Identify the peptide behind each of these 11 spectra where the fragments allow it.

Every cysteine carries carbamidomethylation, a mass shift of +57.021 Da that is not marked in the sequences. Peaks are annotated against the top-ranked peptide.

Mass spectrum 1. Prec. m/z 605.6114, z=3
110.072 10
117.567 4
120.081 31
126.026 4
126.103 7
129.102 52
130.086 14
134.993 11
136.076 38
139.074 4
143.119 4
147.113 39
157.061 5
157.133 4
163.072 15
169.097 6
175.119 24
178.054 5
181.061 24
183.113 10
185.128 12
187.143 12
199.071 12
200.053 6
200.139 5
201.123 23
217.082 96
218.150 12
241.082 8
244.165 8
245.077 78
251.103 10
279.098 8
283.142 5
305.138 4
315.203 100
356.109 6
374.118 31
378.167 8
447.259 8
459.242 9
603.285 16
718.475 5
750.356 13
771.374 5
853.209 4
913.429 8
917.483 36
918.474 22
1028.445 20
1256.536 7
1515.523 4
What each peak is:
* 315.203 = y3
* 217.082 = a2
* 245.077 = b2
* 129.102 = y1-H2O
* 147.113 = y1
* 136.076 = immonium Y
* 917.483 = y8
* 374.118 = b3
* 120.081 = immonium F
* 201.123 = y2-NH3
* 603.285 = internal PSRFD
* 130.086 = y1-NH3
* 218.150 = y2
* 251.103 = internal DY-CO
* 459.242 = y8^2+
* 279.098 = internal DY
* 378.167 = internal VDY
* 169.097 = internal PA
* 356.109 = b3-H2O
* 200.139 = y2-H2O
Proposed sequence: DEEVDYFPSRFDPAK 90%
Monoisotopic mass: 1813.8159 Da; From protein: Catalase (LOC100826491, I1HA44); Species: Brachypodium distachyon; Stretches of unproven order: D1-E2, V4-F7, P8-D12

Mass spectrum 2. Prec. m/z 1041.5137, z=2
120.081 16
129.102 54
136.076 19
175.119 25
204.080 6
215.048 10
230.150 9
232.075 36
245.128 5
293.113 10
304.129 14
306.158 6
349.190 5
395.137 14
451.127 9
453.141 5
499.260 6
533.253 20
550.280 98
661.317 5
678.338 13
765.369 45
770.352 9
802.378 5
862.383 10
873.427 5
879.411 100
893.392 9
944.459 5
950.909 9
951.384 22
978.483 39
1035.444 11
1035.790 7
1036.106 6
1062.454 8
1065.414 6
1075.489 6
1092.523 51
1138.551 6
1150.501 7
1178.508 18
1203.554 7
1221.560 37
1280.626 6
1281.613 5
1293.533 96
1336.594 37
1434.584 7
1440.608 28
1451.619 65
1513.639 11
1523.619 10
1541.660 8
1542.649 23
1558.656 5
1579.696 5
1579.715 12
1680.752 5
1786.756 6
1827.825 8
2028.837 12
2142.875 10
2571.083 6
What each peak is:
* 129.102 = y1-H2O
* 136.076 = immonium Y
* 1280.626 = y12
* 1138.551 = y10
* 944.459 = b10
* 349.190 = y3
* 873.427 = b9
Proposed sequence: KDAADSTLAAYQAAQDIAMK 60%

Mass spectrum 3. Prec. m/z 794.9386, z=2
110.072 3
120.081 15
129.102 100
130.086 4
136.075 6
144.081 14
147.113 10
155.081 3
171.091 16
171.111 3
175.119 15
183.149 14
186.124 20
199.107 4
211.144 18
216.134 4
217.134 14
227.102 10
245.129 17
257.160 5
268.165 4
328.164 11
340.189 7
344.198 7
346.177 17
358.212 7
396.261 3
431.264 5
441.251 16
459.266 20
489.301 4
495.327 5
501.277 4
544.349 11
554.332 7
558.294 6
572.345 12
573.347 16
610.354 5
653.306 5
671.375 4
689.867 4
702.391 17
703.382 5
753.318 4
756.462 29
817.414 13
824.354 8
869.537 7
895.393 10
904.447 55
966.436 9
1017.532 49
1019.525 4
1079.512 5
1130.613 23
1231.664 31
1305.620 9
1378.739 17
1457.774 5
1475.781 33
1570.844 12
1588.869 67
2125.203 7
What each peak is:
* 1588.869 = precursor
* 904.447 = y8
* 1017.532 = y9
* 1475.781 = y13
* 1231.664 = y11
* 1130.613 = y10
* 459.266 = b4
* 211.144 = b2
* 1378.739 = y12
* 245.129 = internal PF
* 346.177 = internal PFT
* 702.391 = y6
* 573.347 = y5
* 441.251 = b4-H2O
* 120.081 = immonium F
* 175.119 = y1
* 217.134 = internal PF-CO
* 183.149 = a2
* 817.414 = y7
* 572.345 = b5
* 328.164 = internal PFT-H2O
* 544.349 = a5
* 554.332 = b5-H2O
* 358.212 = b3
* 431.264 = a4
* 1457.774 = y13-H2O
* 257.160 = y2-NH3
* 689.867 = y12^2+
Proposed sequence: LPFTLLSDEGNKVR 99%
Monoisotopic mass: 1587.8621 Da; From protein: thioredoxin-dependent peroxiredoxin (LOC100838766, A0A0Q3H912); Species: Brachypodium distachyon; Stretches of unproven order: G10-V13

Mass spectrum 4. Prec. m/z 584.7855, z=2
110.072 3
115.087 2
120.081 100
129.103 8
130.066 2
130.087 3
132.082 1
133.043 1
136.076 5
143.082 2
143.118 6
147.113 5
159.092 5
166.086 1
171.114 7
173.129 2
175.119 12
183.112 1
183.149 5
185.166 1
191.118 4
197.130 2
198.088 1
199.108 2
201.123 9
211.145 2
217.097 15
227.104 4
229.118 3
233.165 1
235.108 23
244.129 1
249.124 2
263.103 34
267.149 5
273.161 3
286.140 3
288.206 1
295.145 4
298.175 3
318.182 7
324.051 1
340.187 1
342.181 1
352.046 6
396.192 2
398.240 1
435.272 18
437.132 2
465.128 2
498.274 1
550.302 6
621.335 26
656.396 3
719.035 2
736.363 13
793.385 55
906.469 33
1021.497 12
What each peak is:
* 120.081 = immonium F
* 793.385 = y7
* 263.103 = b2
* 906.469 = y8
* 621.335 = y5
* 235.108 = a2
* 435.272 = y3
* 736.363 = y6
* 175.119 = y1
* 1021.497 = y9
* 201.123 = internal DL-CO
* 171.114 = internal LG
* 143.118 = internal LG-CO
* 550.302 = y4
* 286.140 = internal DLG
* 229.118 = internal DL
* 288.206 = y2
Proposed sequence: FDLGDADFLR 99%
Monoisotopic mass: 1167.5560 Da; From protein: 1,4-alpha-glucan branching enzyme (LOC100831694, A0A0Q3I8Q1); Species: Brachypodium distachyon; Stretches of unproven order: none

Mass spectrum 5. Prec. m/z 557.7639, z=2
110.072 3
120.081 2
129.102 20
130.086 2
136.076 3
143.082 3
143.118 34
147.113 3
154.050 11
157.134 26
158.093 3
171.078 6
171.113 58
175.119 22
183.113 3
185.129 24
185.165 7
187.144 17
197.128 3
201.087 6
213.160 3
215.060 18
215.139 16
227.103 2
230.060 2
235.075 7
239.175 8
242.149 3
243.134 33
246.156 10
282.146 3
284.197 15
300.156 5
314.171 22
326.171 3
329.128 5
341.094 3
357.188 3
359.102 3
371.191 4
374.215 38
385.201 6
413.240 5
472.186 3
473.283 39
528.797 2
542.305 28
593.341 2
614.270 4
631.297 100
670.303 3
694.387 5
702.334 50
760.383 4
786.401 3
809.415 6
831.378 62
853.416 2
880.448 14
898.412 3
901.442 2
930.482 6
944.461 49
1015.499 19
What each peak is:
* 175.119 = y1
* 880.448 = y8
* 246.156 = y2
* 235.075 = b2
* 171.078 = b2-CH4SO
* 809.415 = y7
* 694.387 = y6
* 158.093 = y1-NH3
* 120.081 = immonium F
* 593.341 = y5
Proposed sequence: SM[Oxidation]ADTTVFAR 90%
Monoisotopic mass: 1113.5125 Da; From protein: Thioredoxin domain-containing protein (LOC100830706, I1GUK1); Species: Brachypodium distachyon; Stretches of unproven order: S1-M2, T6-F8

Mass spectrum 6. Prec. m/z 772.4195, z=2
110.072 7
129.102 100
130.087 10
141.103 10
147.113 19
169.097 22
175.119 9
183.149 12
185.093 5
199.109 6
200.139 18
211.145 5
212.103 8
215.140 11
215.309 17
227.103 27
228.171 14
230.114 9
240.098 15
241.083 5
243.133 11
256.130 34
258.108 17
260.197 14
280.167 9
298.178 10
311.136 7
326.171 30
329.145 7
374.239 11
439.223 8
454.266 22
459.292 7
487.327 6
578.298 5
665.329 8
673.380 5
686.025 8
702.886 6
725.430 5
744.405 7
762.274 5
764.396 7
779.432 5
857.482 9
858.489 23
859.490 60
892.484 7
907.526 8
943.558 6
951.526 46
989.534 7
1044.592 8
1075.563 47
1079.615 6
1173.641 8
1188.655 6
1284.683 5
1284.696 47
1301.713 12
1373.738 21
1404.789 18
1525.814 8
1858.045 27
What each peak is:
* 129.102 = y1-H2O
* 147.113 = y1
* 260.197 = y2
* 1301.713 = y11
* 215.140 = a2
* 243.133 = b2
* 130.087 = y1-NH3
* 1173.641 = y10
* 459.292 = y4
* 943.558 = y8
* 1284.683 = y11-NH3
Proposed sequence: LEQETNEKIAQLK 90%
Monoisotopic mass: 1542.8253 Da; Stretches of unproven order: L1-E2, E4-T5, N6-I9, A10-Q11

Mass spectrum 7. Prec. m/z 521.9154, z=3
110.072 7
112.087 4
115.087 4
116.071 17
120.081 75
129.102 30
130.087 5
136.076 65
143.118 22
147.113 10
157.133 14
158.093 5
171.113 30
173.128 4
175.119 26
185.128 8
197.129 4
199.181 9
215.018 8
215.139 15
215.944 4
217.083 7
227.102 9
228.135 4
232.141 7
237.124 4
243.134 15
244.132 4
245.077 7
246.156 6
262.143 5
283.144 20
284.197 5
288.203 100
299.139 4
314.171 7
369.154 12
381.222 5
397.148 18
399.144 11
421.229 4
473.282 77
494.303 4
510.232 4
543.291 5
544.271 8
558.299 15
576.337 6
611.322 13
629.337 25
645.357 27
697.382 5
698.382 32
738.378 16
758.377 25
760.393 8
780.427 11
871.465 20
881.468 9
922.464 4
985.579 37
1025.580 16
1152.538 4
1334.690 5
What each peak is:
* 120.081 = immonium F
* 136.076 = immonium Y
* 129.102 = y1-H2O
* 283.144 = a2
* 780.427 = y7
* 147.113 = y1
* 881.468 = y8
* 576.337 = y5
* 130.087 = y1-NH3
Proposed sequence: FYDEQTGFSDKVK 90%
Monoisotopic mass: 1562.7253 Da; From protein: chitinase (LOC100841716, I1HTL6); Species: Brachypodium distachyon; Stretches of unproven order: F1-Q5, G7-F8, S9-V12

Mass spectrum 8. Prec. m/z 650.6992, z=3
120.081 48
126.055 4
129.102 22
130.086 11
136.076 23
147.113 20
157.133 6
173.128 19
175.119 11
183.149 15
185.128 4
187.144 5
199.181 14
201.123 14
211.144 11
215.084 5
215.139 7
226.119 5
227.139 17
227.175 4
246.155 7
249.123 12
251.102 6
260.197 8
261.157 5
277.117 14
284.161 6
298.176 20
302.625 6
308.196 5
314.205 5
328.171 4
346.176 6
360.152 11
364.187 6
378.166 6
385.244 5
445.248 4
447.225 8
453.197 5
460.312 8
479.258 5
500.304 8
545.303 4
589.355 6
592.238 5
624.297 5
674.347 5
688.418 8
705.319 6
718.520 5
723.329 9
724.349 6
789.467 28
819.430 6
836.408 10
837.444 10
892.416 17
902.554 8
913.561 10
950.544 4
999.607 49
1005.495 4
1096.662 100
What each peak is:
* 1096.662 = y10
* 999.607 = y9
* 120.081 = immonium F
* 789.467 = y7
* 136.076 = immonium Y
* 129.102 = y1-H2O
* 147.113 = y1
* 173.128 = internal LS-CO
* 183.149 = internal LP-CO
* 201.123 = internal LS
* 199.181 = internal LL-CO
* 277.117 = b2
* 249.123 = a2
* 360.152 = b3-H2O
* 211.144 = internal LP
* 130.086 = y1-NH3
* 836.408 = b7-H2O
* 723.329 = b6-H2O
* 688.418 = y6
* 460.312 = y4
* 500.304 = y9^2+
* 260.197 = y2
* 902.554 = y8
* 215.139 = internal TL
* 378.166 = b3
* 364.187 = internal LSY
* 589.355 = y5
* 251.102 = internal SY
* 346.176 = internal LSY-H2O
* 187.144 = y3^2+
* 314.205 = internal LTV
* 308.196 = internal LPP
* 227.175 = internal LL
Proposed sequence: FETLSYLPPLTVESLLK 99%
Monoisotopic mass: 1949.0761 Da; Stretches of unproven order: F1-E2, L4-L7

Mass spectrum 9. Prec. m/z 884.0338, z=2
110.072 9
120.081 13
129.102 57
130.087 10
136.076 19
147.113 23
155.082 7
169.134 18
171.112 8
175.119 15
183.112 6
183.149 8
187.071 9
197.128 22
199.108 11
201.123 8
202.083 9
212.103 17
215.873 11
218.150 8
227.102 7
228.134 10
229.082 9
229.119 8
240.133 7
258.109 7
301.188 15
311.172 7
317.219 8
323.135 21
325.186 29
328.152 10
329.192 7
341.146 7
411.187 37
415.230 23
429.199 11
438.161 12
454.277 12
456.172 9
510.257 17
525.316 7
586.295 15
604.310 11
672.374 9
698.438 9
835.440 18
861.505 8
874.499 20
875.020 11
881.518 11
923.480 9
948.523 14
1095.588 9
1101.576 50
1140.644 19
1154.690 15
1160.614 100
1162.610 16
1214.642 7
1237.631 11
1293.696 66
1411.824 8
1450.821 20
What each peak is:
* 129.102 = y1-H2O
* 147.113 = y1
* 1154.690 = y10
* 875.020 = precursor-H2O^2+
* 228.134 = b2
* 130.087 = y1-NH3
* 698.438 = y6
* 1411.824 = y13
Proposed sequence: INKGTVEIITPVELIK 90%
Monoisotopic mass: 1766.0553 Da; From protein: 60S acidic ribosomal protein P0 (LOC104583534, I1I0P9); Species: Brachypodium distachyon; Stretches of unproven order: I1-N2, G4-V6, E7-T10, P11-I15

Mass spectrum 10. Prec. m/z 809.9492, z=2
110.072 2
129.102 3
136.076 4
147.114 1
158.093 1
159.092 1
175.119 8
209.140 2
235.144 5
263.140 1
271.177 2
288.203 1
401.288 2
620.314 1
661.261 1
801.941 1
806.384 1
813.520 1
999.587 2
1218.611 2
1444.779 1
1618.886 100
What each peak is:
* 1618.886 = precursor
* 175.119 = y1
* 235.144 = a2
* 136.076 = immonium Y
* 401.288 = y3
* 1218.611 = b12
* 999.587 = y9
* 271.177 = y2-NH3
* 1444.779 = b14
* 813.520 = y7
* 158.093 = y1-NH3
* 263.140 = b2
* 620.314 = b6
* 806.384 = b8
* 288.203 = y2
Proposed sequence: YVGSGRGELIGEILR 90%
Monoisotopic mass: 1617.8839 Da; From protein: Thioredoxin domain-containing protein (LOC100830706, I1GUK1); Species: Brachypodium distachyon; Stretches of unproven order: Y1-V2, G3-R6, G7-E8, L9-E12

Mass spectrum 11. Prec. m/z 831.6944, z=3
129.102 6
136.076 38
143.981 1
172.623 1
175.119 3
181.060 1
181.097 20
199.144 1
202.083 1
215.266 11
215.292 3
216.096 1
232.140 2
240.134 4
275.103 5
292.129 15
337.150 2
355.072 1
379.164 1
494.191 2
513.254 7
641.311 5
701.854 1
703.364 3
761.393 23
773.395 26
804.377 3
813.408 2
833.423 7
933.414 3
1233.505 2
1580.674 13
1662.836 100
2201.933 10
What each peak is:
* 136.076 = immonium Y
* 292.129 = b2
* 1580.674 = y15
* 2201.933 = y21
* 513.254 = y5
* 275.103 = b2-NH3
* 641.311 = y6
* 933.414 = y8
* 175.119 = y1
* 804.377 = y7
* 232.140 = y2
* 1233.505 = y12
* 379.164 = b3
* 202.083 = internal SGG
Proposed sequence: YQSGGYEKPSYGGGEEYQGSHGR 90%
Monoisotopic mass: 2492.0629 Da; From protein: Uncharacterized protein (LOC100831623, I1GZI2); Species: Brachypodium distachyon; Stretches of unproven order: Y1-Q2, G4-K8, P9-Y11, G12-E15, G19-H21

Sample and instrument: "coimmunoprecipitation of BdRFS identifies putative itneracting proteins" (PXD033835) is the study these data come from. Sample: Brachypodium distachyon. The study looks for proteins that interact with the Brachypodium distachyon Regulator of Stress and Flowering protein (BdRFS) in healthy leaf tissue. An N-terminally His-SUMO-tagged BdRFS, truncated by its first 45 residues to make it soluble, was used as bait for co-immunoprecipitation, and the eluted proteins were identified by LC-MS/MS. The proteins were cleaved with trypsin. Tandem mass spectra were obtained on Q Exactive HF. Processing: isotope clusters collapsed and converted to charge 1; other peaks left as measured.